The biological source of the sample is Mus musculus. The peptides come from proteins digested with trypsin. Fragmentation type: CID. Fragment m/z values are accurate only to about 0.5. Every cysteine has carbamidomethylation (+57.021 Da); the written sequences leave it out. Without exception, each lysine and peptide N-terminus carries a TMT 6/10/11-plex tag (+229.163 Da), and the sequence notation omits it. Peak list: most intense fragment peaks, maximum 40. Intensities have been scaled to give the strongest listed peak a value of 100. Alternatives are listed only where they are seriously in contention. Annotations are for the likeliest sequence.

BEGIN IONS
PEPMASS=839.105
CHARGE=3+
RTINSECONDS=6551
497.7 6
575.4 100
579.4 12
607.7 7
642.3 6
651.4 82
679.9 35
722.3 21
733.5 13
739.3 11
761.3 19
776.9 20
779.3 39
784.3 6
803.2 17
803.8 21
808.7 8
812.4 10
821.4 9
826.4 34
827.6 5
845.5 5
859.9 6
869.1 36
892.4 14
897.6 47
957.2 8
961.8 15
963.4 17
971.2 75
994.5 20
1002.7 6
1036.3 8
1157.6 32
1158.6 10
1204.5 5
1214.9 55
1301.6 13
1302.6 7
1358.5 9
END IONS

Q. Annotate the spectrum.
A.
  575.4 y5+
  722.3 y6+ +F
  779.3 y7+ +G
  892.4 y8+ +L
  963.4 y9+ +A
  1204.5 y12+ +PGS
  1301.6 y13+ +P
  651.4 y13++
  1358.5 y14+ +G
  679.9 y14++
  845.5 y17++ +PAY
  739.3 b5+
  826.4 b6+ +S
  994.5 b8+ +PA
  497.7 b8++
  1157.6 b9+ +Y
  579.4 b9++
  607.7 b10++ +G
  733.5 b13++ +PPG
  776.9 b14++ +S
  812.4 b15++ +A
  869.1 b16++ +L
  897.6 b17++ +G
  971.2 b18++ +F
  642.3 y13-H2O++
  859.9 b16-H2O++
  761.3 y15++ or y7-H2O+
  827.6 b6+ 13C
  1158.6 b9+ 13C
  1302.6 y13+ 13C

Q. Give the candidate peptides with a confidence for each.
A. GPLELSPAYGPPGSALGFPESSR, firm, 99%

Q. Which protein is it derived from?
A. Protein transport protein Sec16A (Sec16a, E9QAT4), residues 1990 to 2012.